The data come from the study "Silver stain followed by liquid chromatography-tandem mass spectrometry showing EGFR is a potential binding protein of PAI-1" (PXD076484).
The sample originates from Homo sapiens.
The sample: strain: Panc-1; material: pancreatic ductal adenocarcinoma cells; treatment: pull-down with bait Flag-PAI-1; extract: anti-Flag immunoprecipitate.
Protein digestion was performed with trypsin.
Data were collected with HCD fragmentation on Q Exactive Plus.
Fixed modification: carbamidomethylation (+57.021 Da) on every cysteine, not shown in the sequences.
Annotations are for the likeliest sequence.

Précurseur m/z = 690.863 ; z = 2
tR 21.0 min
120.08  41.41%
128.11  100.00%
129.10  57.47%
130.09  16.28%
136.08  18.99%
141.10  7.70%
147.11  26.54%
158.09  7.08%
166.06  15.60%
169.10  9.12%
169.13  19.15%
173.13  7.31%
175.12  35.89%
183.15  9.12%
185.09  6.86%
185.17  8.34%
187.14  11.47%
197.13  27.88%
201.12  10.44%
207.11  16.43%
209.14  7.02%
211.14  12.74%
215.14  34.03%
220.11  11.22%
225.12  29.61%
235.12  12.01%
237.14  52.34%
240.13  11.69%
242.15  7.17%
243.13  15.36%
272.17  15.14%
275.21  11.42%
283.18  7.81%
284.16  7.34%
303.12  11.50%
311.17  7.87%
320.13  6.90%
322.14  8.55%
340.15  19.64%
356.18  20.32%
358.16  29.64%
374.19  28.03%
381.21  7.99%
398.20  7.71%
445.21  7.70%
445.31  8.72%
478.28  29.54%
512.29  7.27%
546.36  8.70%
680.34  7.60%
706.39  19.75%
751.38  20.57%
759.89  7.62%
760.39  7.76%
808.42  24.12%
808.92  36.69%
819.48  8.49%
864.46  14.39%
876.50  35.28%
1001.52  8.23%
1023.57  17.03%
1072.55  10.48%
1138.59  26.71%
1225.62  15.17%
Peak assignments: 147.11 is y1; 275.21 is y2; 445.31 is y4; 546.36 is y5; 706.39 is y6; 819.48 is y7; 876.50 is y8; 1023.57 is y9; 512.29 is y9(2+); 1138.59 is y10; 1225.62 is y11; 243.13 is b2; 358.16 is b3; 129.10 is y1-H2O; 130.09 is y1-NH3; 225.12 is b2-H2O; 340.15 is b3-H2O; 128.11 is a1; 215.14 is a2; 320.13 is int. DFG; 120.08 is imm F
Peptide matches: {"[+42.0106]-LSDFGLCTGLKK": "probable, 85%"}
Elemental formula: C61H101N15O19S | Monoisotopic mass: 1379.7119 Da | Matched intensity: 46% | Bond coverage: 10 of 11 | Order not fixed by the main ion series: G9-L10